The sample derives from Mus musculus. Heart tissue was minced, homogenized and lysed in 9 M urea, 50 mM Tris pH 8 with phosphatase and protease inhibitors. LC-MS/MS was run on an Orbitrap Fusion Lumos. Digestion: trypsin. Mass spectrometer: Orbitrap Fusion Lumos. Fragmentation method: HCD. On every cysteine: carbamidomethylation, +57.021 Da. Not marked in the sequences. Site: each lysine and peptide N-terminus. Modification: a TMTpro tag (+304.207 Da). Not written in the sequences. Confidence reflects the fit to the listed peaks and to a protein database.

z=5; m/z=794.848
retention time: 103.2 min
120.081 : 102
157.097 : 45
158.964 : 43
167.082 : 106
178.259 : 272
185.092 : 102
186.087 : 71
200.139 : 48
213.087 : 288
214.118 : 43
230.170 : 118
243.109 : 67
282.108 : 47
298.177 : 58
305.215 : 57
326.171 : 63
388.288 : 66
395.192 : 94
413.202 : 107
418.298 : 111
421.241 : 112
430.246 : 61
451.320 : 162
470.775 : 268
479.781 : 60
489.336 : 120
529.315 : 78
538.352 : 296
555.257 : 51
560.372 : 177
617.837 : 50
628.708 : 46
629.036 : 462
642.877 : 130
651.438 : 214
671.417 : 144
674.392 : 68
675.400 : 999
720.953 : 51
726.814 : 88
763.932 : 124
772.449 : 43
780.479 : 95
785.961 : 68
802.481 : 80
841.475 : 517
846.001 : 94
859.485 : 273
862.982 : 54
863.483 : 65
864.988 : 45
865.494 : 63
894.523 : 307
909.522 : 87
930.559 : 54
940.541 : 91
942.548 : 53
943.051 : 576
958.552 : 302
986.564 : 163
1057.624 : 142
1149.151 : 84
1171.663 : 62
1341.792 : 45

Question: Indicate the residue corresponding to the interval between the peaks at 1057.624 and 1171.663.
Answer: The residue matching the gap of 114.039 is asparagine (N), residue mass 114.043.

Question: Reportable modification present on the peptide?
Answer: No, none to report.

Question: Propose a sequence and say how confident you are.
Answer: LAADPSVVNLGQGFPDISPPSYVKEELSK (99%)

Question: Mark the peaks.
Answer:
| m/z | ion |
|---|---|
| 120.08 | immonium F |
| 157.10 | int PS-CO |
| 167.08 | int PS-H2O |
| 185.09 | int PS |
| 186.09 | int GQ |
| 213.09 | int DP |
| 214.12 | int VN |
| 243.11 | int GQG |
| 298.18 | int ISP |
| 305.22 | cleaved tag |
| 326.17 | int PDI |
| 413.20 | int PDIS |
| 418.30 | b_1 |
| 451.32 | y_1 |
| 489.34 | b_2 |
| 538.35 | y_2 |
| 560.37 | b_3 |
| 629.04 | y_11^3+ |
| 651.44 | y_3 |
| 671.42 | y_6^2+ |
| 675.40 | b_4 |
| 720.95 | y_7^2+ |
| 772.45 | b_5 |
| 780.48 | y_4 |
| 802.48 | y_8^2+ |
| 841.48 | b_6-H2O |
| 846.00 | y_9^2+ |
| 859.49 | b_6 |
| 894.52 | y_10^2+ |
| 909.52 | y_5 |
| 930.56 | a_7 |
| 940.54 | b_7-H2O |
| 943.05 | y_11^2+ |
| 958.55 | b_7 |
| 986.56 | y_12^2+ |
| 1057.62 | b_8 |
| 1149.15 | y_15^2+ |
| 1171.66 | b_9 |

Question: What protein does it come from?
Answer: Kynurenine--oxoglutarate transaminase 3 (Kyat3, Q71RI9), residues 60 to 88.